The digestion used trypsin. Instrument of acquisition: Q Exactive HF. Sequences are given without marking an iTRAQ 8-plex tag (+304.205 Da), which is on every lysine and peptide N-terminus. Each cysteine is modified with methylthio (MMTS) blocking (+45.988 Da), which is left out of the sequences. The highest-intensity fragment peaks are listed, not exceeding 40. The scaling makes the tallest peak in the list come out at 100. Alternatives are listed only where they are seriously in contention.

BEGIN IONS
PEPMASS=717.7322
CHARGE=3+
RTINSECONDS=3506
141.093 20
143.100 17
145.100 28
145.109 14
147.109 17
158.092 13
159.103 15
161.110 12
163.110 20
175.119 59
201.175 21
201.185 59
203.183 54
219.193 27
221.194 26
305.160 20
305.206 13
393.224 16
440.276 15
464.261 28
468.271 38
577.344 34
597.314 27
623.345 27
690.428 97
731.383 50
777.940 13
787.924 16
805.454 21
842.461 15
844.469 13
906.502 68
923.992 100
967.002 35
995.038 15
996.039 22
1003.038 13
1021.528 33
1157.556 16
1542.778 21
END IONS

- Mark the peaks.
  175.119: y1 +R | 393.224: y3 +AF | 464.261: y4 +A | 577.344: y5 +L | 690.428: y6 +I | 805.454: y7 +D | 906.502: y8 +T | 1021.528: y9 +D | 777.940: y11++ +TK | 842.461: y12++ +E | 468.271: b1 +Y | 597.314: b2 +E | 623.345: b5++ +TKD | 731.383: b7++ +TD | 787.924: b8++ +I | 844.469: b9++ +L | 158.092: y1-NH3 | 305.160: y2-NH3 | 440.276: a1

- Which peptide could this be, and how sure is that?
  YETKDTDILAAFR, 0.99

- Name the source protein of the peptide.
  Ribulose bisphosphate carboxylase large chain (rbcL, P11383), residues 29 to 41 (other genes whose proteins hold it: 12).

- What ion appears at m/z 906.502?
  The peak at m/z 906.502 is assigned to y8, which represents the last 8 residues (TDILAAFR), charge 1+.

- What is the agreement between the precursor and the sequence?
  Error in ppm: -4.0 (calculated m/z 717.7350).